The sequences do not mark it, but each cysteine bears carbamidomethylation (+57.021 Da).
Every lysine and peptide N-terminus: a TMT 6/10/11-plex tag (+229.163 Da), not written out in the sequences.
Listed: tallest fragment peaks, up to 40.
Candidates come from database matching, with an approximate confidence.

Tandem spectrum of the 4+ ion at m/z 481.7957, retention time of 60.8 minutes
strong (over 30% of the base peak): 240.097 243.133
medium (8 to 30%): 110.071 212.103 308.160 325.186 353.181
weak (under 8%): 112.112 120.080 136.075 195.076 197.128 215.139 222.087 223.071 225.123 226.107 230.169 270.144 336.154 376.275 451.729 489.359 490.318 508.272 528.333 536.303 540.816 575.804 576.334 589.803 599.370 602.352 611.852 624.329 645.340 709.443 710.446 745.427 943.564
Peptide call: LSSLDVVHAALVNK
Certainty: very likely, 90%
Elemental formula: C81[13C]8H152N20[15N]2O24
Explained intensity: 15%
Bond coverage: 7 of 13
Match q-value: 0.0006
Observed mass: 1923.154 Da
Stretches of unproven order: L1-D5, L11-V12
Fragment matches: y1 = 376.275 | y2 = 490.318 | b5 = 745.427 | b7 = 943.564 | b8^2+ = 540.816 | b9^2+ = 576.334 | b10^2+ = 611.852 | immonium H = 110.071 | intact tag = 230.169

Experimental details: Material from Mus musculus was analysed. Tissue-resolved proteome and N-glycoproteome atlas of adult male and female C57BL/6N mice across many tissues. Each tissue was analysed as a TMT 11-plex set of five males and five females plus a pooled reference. Tissue lysis in RIPA, acetone precipitation, trypsin digestion, TMT11plex labelling, ZIC-HILIC glycopeptide enrichment; Vanquish Neo nanoLC, Orbitrap Exploris 240, DDA stepped HCD. Sample conditions: strain: C57BL/6N; sex: male and female mixed in TMT set. Proteins were proteolysed with trypsin. Setup: Orbitrap Exploris 240, HCD.